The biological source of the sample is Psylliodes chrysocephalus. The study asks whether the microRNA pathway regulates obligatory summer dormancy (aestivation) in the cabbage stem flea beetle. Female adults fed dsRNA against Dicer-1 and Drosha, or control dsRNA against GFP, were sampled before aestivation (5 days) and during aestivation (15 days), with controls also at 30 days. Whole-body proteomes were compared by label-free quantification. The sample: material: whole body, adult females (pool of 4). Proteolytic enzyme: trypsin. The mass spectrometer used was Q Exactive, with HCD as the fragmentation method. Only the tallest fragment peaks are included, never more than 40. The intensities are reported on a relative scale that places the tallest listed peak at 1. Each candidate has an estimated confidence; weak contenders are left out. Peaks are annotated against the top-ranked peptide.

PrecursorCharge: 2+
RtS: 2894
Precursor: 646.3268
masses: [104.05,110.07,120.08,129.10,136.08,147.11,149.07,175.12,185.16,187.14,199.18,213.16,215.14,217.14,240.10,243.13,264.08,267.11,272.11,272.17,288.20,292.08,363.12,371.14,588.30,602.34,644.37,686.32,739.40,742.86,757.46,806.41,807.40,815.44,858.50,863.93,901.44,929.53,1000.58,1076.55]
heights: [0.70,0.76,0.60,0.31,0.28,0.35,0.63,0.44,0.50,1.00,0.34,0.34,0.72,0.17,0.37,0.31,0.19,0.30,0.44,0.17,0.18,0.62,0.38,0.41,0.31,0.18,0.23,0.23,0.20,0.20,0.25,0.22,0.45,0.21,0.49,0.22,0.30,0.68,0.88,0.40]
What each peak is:
175.12,y1 +R
288.20,y2 +I
644.37,y5 +QDI
757.46,y6 +L
858.50,y7 +T
1000.58,y9 +AA
292.08,b2 +MC[Carbamidomethyl]
363.12,b3 +A
264.08,a2
104.05,imm M
Top candidate: MC[Carbamidomethyl]AATLQDIIR
Estimated confidence: 99%
Cleavages seen: 7 of 10
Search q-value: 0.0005
From protein: Alpha-1,4 glucan phosphorylase (PSYICH_LOCUS817, A0A9P0CIF6)
Residues: 300-310
Protein's organism: Psylliodes chrysocephalus
Neutral mass: 1290.639 Da
Order taken from the database: M1-C2, Q7-I9